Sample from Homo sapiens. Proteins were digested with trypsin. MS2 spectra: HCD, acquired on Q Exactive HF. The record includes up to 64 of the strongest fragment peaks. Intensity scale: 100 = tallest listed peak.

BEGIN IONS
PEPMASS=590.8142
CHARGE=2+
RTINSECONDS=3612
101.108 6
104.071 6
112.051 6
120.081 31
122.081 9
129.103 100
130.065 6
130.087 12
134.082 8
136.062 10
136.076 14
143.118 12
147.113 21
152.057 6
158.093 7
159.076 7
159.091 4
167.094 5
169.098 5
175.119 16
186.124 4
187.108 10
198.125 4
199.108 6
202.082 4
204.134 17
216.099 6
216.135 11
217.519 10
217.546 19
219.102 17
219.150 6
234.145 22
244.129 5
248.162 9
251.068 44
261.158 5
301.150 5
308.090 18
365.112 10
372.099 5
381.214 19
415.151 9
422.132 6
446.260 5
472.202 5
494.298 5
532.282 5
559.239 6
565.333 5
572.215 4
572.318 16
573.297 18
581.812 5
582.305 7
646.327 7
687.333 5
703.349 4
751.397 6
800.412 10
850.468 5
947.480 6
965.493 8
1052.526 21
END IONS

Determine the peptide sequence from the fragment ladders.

The precursor, m/z 590.8142 with charge state 2+, has neutral mass 1179.614 Da.

We read the y series from the C-terminus, starting from water plus a proton (19.018):
y1 147.113: +128.095 = K
y2 234.145: +87.032 = S
y3 381.214: +147.069 = F
y4 494.298: +113.084 = L/I
y5 565.333: +71.035 = A
y6 751.397: +186.064 = E(+57.02)
y7 850.468: +99.071 = V
y8 965.493: +115.025 = D
y9 1052.526: +87.033 = S
Last y ion to MH+: 128.10 = K

b series, N-terminal residue first, counted from a proton (1.007):
b2 216.135: +215.128 = a gap (could be K + S, in either order)
b? 687.333: +471.198 = residues left unassigned
b? 800.412: +113.079 = L/I
b? 947.480: +147.068 = F
Gap from the last b ion to MH+ - H2O: 215.13 = a gap (could be K + S, in either order)

The peptide assignment is KSDVE[Carbamidomethyl]AIFSK, for which the calculated mass is 1179.614 Da. These steps cannot tell L from I.

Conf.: 90%
Identified fragments: 101.108 [a_1+], 120.081 [immonium F], 129.103 [y_1-H2O+], 130.087 [y_1-NH3+], 147.113 [y_1+], 198.125 [b_2-H2O+], 199.108 [b_2-NH3+], 216.135 [b_2+], 234.145 [y_2+], 381.214 [y_3+], 472.202 [int. DVE[Carbamidomethyl]A], 494.298 [y_4+], 565.333 [y_5+], 581.812 [prec-H2O++], 582.305 [prec-NH3++], 687.333 [b_6+], 751.397 [y_6+], 800.412 [b_7+], 850.468 [y_7+], 947.480 [b_8+], 965.493 [y_8+], 1052.526 [y_9+]